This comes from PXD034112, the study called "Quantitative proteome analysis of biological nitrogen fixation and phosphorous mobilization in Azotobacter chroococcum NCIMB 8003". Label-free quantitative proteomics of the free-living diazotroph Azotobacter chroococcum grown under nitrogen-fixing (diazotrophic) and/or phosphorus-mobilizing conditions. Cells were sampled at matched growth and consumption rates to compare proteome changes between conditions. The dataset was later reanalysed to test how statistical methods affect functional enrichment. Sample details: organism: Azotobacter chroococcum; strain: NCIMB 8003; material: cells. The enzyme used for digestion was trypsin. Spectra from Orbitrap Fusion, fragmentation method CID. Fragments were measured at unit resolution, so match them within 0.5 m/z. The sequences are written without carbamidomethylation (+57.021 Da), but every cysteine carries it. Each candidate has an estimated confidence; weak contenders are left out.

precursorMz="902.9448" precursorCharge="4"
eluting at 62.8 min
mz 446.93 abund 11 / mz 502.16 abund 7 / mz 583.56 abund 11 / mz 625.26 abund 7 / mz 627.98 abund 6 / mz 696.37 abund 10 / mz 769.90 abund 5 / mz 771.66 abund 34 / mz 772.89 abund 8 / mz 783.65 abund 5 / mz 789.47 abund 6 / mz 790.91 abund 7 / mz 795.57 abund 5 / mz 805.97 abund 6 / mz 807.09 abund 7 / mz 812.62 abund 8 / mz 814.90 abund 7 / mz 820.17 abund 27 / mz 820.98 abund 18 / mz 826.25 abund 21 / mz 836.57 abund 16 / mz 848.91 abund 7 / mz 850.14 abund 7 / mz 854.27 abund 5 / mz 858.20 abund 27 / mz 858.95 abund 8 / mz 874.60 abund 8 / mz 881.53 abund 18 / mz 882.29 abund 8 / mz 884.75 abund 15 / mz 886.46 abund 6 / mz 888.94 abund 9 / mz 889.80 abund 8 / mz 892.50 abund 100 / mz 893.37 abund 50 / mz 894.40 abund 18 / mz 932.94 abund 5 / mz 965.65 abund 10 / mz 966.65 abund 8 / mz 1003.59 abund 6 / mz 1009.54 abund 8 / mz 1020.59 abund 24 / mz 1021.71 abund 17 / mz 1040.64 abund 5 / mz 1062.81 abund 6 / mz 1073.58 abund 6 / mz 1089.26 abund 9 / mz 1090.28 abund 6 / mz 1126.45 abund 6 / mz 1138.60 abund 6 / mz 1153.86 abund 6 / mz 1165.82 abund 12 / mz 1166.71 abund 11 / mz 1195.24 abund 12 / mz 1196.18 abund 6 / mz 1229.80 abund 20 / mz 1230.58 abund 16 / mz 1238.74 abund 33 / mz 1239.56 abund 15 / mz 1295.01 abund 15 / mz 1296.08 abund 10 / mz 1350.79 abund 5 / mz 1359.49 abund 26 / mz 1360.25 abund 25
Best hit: GAALMVCSHLGRPTEGEYSEENSLQPVADYLSK
P(correct): 90%
Other candidates: none
Molecular formula: C154H242N42O54S2
Calculated monoisotopic mass: 3607.6923 Da
Error: +16.0 ppm
Explained intensity: 45%
Cleavages seen: 11 of 32
Labelled peaks:
892.50	y8
893.37	y8 isotope
1238.74	b23^2
1359.49	b25^2
1020.59	y9
826.25	b23^3
1229.80	b23-H2O^2
1021.71	y9 isotope
1295.01	b24^2
1195.24	b22^2
446.93	y8^2
965.65	b18^2
696.37	y6
625.26	y5
790.91	b15^2
1003.59	y9-NH3
1073.58	b20^2
1040.64	b10
795.57	y7